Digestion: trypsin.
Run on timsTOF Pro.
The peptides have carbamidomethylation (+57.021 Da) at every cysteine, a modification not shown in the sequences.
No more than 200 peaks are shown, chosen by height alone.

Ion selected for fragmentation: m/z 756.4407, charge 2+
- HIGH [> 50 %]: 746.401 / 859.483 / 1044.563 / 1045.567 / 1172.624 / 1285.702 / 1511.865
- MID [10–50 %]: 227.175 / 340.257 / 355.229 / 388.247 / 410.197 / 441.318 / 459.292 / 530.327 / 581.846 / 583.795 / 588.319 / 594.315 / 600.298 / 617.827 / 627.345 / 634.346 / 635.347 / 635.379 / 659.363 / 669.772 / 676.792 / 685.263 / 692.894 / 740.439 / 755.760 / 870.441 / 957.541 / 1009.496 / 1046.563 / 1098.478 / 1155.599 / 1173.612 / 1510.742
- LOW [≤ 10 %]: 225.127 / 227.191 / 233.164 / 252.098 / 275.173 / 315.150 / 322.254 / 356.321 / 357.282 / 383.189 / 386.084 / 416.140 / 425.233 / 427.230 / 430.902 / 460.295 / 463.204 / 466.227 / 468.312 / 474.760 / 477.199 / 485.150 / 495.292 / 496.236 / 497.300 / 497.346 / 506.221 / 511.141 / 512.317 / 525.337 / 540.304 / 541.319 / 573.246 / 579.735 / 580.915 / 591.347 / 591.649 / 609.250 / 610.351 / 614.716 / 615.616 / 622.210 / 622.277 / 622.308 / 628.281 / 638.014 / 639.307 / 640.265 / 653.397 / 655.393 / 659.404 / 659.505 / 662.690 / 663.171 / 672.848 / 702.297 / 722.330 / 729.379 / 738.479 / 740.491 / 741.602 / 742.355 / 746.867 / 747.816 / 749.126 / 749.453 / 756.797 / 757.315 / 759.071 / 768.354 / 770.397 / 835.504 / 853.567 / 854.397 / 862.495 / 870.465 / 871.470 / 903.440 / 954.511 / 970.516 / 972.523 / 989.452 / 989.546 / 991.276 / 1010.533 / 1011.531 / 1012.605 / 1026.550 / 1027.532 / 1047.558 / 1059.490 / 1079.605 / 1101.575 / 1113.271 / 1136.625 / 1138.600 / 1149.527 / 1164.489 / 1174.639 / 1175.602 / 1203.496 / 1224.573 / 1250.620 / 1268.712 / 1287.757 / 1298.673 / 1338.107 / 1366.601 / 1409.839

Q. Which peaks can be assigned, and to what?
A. 275.173 [y2] | 388.247 [y3] | 459.292 [y4] | 530.327 [y5] | 659.363 [y6] | 746.401 [y7] | 859.483 [y8] | 1044.563 [y10] | 1172.624 [y11] | 1285.702 [y12] | 227.175 [b2] | 340.257 [b3] | 468.312 [b4] | 525.337 [b5] | 653.397 [b6] | 729.379 [y7-NH3] | 970.516 [y9-NH3] | 1026.550 [y10-H2O] | 1027.532 [y10-NH3] | 1155.599 [y11-NH3] | 634.346 [y12-H2O++] | 635.379 [b6-H2O] | 749.453 [b7-NH3] | 835.504 [b8-H2O] | 497.346 [a5] | 1511.865 [precursor] | 427.230 [int. LQGQ] | 1045.567 [y10 isotope] | 1046.563 [y10 2nd isotope] | 1047.558 [y10 3rd isotope]

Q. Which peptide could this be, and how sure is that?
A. LILQGQLSEAALQK
Confidence: very strong, 99%